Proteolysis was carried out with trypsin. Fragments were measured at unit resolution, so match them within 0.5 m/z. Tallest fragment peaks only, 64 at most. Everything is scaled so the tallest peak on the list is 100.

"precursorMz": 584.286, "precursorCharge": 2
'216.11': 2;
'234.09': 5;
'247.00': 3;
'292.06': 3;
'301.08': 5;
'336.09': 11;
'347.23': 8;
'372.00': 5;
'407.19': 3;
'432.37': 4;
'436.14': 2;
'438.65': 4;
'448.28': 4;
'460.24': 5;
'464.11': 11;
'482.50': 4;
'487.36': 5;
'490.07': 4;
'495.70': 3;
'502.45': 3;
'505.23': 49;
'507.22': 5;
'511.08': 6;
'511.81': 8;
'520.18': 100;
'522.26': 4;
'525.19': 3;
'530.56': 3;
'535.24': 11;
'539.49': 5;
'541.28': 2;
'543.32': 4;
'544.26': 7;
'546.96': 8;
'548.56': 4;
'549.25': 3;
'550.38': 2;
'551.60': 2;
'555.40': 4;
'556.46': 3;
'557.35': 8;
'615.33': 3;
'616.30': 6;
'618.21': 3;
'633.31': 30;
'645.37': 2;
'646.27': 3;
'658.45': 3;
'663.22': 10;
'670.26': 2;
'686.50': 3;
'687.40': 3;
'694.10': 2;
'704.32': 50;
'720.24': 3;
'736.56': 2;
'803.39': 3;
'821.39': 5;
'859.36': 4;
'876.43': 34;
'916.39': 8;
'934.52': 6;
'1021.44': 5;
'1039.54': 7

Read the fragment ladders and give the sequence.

Precursor record: m/z 584.286 | charge 2+ | neutral mass 1166.557 Da.

y-ion series, C-terminus onward, starting at 19.018 (water plus a proton):
y2 234.09: +215.07 = a gap that could be K/Q + S, or N + T
y3 347.23: +113.14 = L/I
y4 448.28: +101.05 = T
y5 505.23: +56.95 = G
y6 633.31: +128.08 = K/Q
y7 704.32: +71.01 = A
y8 876.43: +172.11 = D(+57.02)
y9 1039.54: +163.11 = Y
MH+ minus the last y ion: 128.02 = a gap that could be K/Q, or A + G

b series, read from the N-terminus, starting from a proton (1.007):
b? 292.06: +291.05 = a gap that could be C(+57.02) + M, or K/Q + Y
b? 464.11: +172.05 = D(+57.02)
b? 535.24: +71.13 = A
b? 663.22: +127.98 = K/Q
b? 720.24: +57.02 = G
b? 821.39: +101.15 = T
b? 934.52: +113.13 = L/I
MH+ - H2O - last b ion: 215.03 = a gap that could be K/Q + S, or N + T

What the steps support is [gap 128.02]YD(+57.02)A(K/Q)GTL[gap 215.07]; they leave the rest open. Mass does not tell L from I, so L stands for either.

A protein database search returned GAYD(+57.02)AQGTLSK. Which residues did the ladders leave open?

128.02 Da is GA, whose residues add up to 128.059.
215.07 Da is SK, whose residues add up to 215.127.
Whole peptide: calculated 1166.557 Da, measured 1166.557.

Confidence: very likely
Interpreted peaks:
234.09 → y2
347.23 → y3
448.28 → y4
505.23 → y5
633.31 → y6
704.32 → y7
876.43 → y8
1039.54 → y9
520.18 → y9(2+)
292.06 → b3
464.11 → b4
535.24 → b5
663.22 → b6
720.24 → b7
821.39 → b8
934.52 → b9
216.11 → y2-H2O
487.36 → y5-H2O
615.33 → y6-H2O
616.30 → y6-NH3
859.36 → y8-NH3
546.96 → y10-H2O(2+)
646.27 → b6-NH3
803.39 → b8-H2O
916.39 → b9-H2O
436.14 → a4
507.22 → a5